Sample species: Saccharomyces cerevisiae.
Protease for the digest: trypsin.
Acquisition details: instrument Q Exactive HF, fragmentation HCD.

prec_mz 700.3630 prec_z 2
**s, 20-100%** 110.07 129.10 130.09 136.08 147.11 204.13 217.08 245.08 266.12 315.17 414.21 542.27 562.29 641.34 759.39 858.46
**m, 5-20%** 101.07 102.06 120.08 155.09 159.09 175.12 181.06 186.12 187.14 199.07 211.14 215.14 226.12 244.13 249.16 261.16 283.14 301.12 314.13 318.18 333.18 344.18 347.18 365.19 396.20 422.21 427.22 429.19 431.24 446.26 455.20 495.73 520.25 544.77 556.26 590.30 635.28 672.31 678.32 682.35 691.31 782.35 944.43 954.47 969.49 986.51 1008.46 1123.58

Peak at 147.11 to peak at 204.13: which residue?
gap=57.02; residue=glycine (G); residue mass=57.02

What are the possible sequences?
LYHQVPSEIEGK
How sure: very high, 99%

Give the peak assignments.
y(1)-18 = 129.10, imm H = 110.07, y(7) = 759.39, y(10)^2 = 562.29, b(3) = 414.21, y(2) = 204.13, y(1) = 147.11, int. HQ = 266.12, b(4) = 542.27, int. SE = 217.08, imm Y = 136.08, y(8) = 858.46, b(5) = 641.34, y(1)-17 = 130.09, y(3)-18 = 315.17, y(3) = 333.18, int. HQV = 365.19, int. PSEIE = 556.26, imm E = 102.06, y(9) = 986.51, y(9)-17 = 969.49, b(3)-18 = 396.20, a(2) = 249.16, y(4) = 446.26, y(2)-18 = 186.12, int. PSEI = 427.22, int. PSE = 314.13, imm Q = 101.07, int. YHQ = 429.19, int. SE-18 = 199.07, b(8) = 954.47, y(10) = 1123.58

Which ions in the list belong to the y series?
y1, y2, y3, y4, y7, y8, y9 and y10.

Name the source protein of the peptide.
1,3-beta-glucan synthase component FKS1 (FKS1, P38631), residues 776 to 787; number of other genes with the same peptide: 1.

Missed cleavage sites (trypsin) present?
None were missed.